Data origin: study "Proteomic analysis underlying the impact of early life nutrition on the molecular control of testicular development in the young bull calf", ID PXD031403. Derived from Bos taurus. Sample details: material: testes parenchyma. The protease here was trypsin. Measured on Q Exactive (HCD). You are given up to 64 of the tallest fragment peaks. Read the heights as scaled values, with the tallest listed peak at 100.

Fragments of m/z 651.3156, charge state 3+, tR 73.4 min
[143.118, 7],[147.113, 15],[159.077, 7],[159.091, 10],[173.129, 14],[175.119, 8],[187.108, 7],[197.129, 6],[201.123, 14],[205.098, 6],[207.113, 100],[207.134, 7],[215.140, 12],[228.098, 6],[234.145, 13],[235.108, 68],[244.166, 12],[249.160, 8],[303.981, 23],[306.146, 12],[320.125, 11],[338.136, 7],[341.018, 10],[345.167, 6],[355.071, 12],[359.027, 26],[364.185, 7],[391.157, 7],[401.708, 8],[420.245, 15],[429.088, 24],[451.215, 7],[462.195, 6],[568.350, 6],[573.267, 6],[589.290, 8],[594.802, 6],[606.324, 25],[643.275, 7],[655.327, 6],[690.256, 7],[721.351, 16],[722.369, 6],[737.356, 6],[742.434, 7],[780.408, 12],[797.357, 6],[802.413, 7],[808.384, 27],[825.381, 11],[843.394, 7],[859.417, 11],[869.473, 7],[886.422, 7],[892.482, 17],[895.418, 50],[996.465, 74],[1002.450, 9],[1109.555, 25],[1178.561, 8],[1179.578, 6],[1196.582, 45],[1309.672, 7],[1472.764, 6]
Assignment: YAASSYLSLTSSDWK(cm)SK
Match confidence: likely, 75%
Peak annotations: 147.113 y1, 234.145 y2, 420.245 y3, 606.324 y4, 721.351 y5, 808.384 y6, 895.418 y7, 996.465 y8, 1109.555 y9, 1196.582 y10, 1309.672 y11, 655.327 y11++, 859.417 y15++, 235.108 b2, 306.146 b3, 643.275 b6, 843.394 b8, 589.290 y4-NH3, 1178.561 y10-H2O, 886.422 y16-NH3++, 462.195 b5-H2O, 825.381 b8-H2O, 207.113 a2, 159.077 internal AS, 173.129 internal LS-CO, 197.129 internal LT-H2O, 201.123 internal LS, 215.140 internal LT, 320.125 internal SSY-H2O, 338.136 internal SSY, 364.185 internal SYL, 159.091 W immonium